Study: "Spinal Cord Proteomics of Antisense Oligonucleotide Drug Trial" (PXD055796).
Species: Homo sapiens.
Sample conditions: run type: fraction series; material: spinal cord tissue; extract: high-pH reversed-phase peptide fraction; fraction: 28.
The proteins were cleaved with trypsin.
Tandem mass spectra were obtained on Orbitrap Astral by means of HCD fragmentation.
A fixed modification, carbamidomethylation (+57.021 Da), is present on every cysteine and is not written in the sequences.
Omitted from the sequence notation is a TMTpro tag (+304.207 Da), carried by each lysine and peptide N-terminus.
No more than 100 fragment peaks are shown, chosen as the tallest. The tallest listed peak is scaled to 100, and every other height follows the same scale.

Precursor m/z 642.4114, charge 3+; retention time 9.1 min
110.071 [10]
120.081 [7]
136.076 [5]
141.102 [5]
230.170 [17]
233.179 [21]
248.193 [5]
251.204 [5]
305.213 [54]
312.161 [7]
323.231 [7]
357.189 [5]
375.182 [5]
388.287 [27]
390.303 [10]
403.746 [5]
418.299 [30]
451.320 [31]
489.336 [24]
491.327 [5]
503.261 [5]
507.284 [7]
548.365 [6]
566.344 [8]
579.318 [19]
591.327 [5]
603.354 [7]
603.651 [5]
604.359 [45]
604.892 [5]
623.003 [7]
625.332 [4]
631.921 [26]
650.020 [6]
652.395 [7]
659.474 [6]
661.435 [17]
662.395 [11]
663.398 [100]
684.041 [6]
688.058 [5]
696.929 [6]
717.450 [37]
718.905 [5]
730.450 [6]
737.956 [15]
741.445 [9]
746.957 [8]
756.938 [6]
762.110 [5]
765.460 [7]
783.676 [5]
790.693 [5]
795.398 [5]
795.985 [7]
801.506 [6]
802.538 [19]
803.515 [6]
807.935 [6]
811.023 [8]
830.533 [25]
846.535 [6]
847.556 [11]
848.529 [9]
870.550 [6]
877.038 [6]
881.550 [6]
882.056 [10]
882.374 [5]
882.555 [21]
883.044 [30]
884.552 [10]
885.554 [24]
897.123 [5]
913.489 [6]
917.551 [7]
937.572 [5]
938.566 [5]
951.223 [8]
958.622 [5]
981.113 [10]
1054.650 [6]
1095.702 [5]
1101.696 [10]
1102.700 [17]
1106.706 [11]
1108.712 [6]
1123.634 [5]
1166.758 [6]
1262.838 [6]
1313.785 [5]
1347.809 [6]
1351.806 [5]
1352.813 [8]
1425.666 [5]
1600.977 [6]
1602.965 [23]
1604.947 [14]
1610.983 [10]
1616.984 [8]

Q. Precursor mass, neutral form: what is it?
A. The m/z less the proton mass (1.00728), all multiplied by 3, is 1924.212 Da.

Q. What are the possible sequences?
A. IAN[Deamidated]LLKPDK - 0.99

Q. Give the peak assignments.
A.
cleaved tag 305.213
a1 390.303
b1 418.299
y1 451.320
b2 489.336
y4²⁺ 548.365
y2 566.344
b3 604.359
y5²⁺ 604.892
b6²⁺ 631.921
internal LLK 659.474
y6²⁺ 661.435
y3 663.398
b4 717.450
b8²⁺ 737.956
a5 802.538
b5 830.533
y4 1095.702
b6 1262.838

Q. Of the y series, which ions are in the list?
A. y1, y2, y3, y4, y5 and y6.

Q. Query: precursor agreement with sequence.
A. The computed m/z is 642.4132; the error is therefore -2.9 ppm.

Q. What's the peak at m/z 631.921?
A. Ion: b6²⁺. m/z: 631.921. Corresponds to the first 6 residues (IANLLK), charge 2+.

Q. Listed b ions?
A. b1, b2, b3, b4, b5, b6 and b8.